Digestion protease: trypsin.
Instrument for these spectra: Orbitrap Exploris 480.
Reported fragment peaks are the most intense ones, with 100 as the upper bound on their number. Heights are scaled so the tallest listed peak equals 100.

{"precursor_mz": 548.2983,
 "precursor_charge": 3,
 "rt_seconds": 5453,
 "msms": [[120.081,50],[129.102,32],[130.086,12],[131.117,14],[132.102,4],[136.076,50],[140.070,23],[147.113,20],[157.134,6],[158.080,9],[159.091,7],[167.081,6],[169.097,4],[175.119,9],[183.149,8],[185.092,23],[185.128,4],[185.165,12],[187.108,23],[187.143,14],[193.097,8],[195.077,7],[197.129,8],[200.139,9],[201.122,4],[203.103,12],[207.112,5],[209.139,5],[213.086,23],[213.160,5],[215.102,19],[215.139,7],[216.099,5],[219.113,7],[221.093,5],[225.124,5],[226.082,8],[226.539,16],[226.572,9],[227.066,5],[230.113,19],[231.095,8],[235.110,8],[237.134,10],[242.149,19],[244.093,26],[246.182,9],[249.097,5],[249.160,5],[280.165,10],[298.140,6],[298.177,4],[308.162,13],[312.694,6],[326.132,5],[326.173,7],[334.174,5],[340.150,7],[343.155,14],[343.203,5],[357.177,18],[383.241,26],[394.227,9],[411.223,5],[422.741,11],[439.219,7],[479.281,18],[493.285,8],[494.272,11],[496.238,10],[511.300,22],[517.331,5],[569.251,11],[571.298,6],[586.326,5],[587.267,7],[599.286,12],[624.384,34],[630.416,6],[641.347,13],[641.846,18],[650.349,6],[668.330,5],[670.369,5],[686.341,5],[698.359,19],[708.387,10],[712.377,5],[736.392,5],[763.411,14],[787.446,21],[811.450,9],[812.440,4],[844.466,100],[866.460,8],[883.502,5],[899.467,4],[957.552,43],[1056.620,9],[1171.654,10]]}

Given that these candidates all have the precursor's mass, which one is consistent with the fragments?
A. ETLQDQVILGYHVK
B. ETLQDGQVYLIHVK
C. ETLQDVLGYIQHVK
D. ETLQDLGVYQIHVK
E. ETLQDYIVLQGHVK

C (ETLQDVLGYIQHVK).

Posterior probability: 99%
Fragment ions:
y1-H2O 129.102
y1-NH3 130.086
imm(Y) 136.076
y1 147.113
int. VL-CO 185.165
int. DV-CO 187.108
int. TL-CO 187.143
int. GY-CO 193.097
int. TL-H2O 197.129
a2 203.103
int. HV-CO 209.139
b2-H2O 213.086
int. VL 213.160
int. DV 215.102
int. TL 215.139
int. QD-CO 216.099
int. GY 221.093
b2 231.095
int. HV 237.134
int. LQ 242.149
int. QD 244.093
y2 246.182
y5^2+ 312.694
b3-H2O 326.173
int. LGY 334.174
int. LQD 357.177
y3 383.241
y6^2+ 394.227
y7^2+ 422.741
y8^2+ 479.281
y4-H2O 493.285
y4-NH3 494.272
y4 511.300
b5-H2O 569.251
y10^2+ 586.326
b5 587.267
y5 624.384
y11-H2O^2+ 641.347
y11-NH3^2+ 641.846
y11^2+ 650.349
b6-H2O 668.330
b6 686.341
y6 787.446
y7 844.466
y8 957.552
y9 1056.620
y10 1171.654